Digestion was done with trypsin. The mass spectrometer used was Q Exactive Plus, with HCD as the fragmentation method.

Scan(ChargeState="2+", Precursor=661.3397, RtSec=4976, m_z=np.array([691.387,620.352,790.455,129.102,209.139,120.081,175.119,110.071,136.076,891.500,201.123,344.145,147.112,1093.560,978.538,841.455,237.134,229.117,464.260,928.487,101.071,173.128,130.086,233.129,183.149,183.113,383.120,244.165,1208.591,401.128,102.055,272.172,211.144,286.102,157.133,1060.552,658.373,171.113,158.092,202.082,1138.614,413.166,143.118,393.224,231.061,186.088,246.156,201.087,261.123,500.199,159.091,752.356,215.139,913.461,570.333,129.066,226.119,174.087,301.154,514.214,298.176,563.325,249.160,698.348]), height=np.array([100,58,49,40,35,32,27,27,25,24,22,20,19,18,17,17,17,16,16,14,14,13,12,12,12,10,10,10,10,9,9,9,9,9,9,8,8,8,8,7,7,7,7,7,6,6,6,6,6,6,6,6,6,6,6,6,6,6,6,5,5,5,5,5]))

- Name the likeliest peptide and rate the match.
  LDDSTVAGVAFAR [99%]

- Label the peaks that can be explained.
  101.071 is int. AG-CO; 120.081 is imm F; 129.066 is int. AG; 143.118 is int. VA-CO; 158.092 is y1-NH3; 171.113 is int. VA; 175.119 is y1; 201.123 is a2; 229.117 is b2; 231.061 is int. DD; 246.156 is y2; 344.145 is b3; 393.224 is y3; 413.166 is b4-H2O; 464.260 is y4; 514.214 is b5-H2O; 563.325 is y5; 620.352 is y6; 691.387 is y7; 790.455 is y8; 891.500 is y9; 978.538 is y10; 1093.560 is y11; 1208.591 is y12

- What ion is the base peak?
  The peak at m/z 691.387 belongs to y7, i.e. the last 7 residues (AGVAFAR), charge 1+.

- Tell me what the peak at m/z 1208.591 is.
  m/z 1208.591 is identified as y12, representing the last 12 residues (DDSTVAGVAFAR), charge 1+.

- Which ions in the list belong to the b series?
  b2 and b3.

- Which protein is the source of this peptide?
  Brefeldin A-inhibited guanine nucleotide-exchange protein 3 (Arfgef3, Q3UGY8), residues 846 to 858.